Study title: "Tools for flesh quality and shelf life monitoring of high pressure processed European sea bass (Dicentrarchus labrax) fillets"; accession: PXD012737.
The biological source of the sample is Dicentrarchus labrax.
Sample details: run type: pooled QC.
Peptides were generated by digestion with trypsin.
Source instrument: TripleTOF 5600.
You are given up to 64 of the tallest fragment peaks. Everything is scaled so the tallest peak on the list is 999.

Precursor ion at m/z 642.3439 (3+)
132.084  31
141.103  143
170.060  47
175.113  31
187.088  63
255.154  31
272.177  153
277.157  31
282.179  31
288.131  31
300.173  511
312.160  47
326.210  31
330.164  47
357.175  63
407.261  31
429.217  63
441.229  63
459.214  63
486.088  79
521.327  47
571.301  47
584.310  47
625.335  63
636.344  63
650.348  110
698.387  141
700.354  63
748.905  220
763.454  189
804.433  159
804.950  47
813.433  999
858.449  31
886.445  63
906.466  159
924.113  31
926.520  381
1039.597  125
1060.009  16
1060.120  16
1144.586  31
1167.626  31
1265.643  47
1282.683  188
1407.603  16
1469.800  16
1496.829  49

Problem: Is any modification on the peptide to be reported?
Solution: No, there is none to report.

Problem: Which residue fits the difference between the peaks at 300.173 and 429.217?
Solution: Observed difference: 129.044. Matching residue: glutamate (E). Residue mass: 129.043.

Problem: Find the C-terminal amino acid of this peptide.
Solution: Arginine (R)

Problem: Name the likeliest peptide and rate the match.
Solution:
#1 LWETIDQLYLEFAKR, 99%

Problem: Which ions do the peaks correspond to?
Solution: 813.433 y13 2+, 300.173 b2, 926.520 y7, 748.905 y12 2+, 763.454 y6, 1282.683 y10, 804.433 y13-H2O 2+, 906.466 y14 2+, 272.177 a2, 698.387 y11 2+, 1039.597 y8, 429.217 b3, 459.214 internal ETID, 625.335 b5-H2O, 636.344 p-H2O 3+, 886.445 b7, 1496.829 y12, 521.327 y4, 1265.643 y10-NH3, 277.157 internal LY, 1144.586 b9-H2O

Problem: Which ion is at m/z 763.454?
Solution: The peak at m/z 763.454 is y6: the last 6 residues (LEFAKR), charge 1+.

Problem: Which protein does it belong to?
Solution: Alpha-actinin-3 (A0A8C4FFA3), residues 491 to 505; it is shared, with other genes numbering 9.

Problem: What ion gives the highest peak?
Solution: m/z 813.433 is labelled y13 2+, which refers to the last 13 residues (ETIDQLYLEFAKR), charge 2+.

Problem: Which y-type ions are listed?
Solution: y4, y6, y7, y8, y10, y11, y12, y13 and y14.